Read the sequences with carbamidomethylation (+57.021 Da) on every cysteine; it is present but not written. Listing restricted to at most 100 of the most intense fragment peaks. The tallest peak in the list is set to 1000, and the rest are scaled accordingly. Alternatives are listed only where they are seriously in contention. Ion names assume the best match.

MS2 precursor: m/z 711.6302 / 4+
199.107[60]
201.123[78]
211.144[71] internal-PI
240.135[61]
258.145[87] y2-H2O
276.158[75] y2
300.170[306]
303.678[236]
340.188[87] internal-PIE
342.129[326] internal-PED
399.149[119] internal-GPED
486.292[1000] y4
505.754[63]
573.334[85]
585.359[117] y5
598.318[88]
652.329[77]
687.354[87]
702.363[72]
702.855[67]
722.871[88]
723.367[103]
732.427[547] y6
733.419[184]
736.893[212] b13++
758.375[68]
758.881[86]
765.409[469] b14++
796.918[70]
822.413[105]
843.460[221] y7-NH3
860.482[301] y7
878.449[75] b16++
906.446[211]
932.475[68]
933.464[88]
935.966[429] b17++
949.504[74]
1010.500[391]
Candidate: VDNKIIRPSANYTGPEDLQFVPIEK
P(correct): 0.90
Alternatives: nothing close
PTMs: none
Elemental formula: C128H203N33O40
Theoretical neutral mass: 2842.4865 Da
Precursor mass error: +1.8 ppm
Bonds covered: 9 of 24
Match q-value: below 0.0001
Residues the ladder does not order: V1-T13, P15-E16, P22-I23, E24-K25

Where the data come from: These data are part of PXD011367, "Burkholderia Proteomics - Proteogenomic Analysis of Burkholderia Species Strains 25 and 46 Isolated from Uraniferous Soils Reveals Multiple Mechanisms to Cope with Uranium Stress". Sample organism: Burkholderia sp. H5.7(2011). Sample details: strain: SRS-46; genome: SAMN08567954; material: cells; treatment: uranyl nitrate; dose: 1000 µM uranium; time: 1 day; medium: 4 M medium with 0.04% yeast extract. Digest: trypsin. The data come from Q Exactive.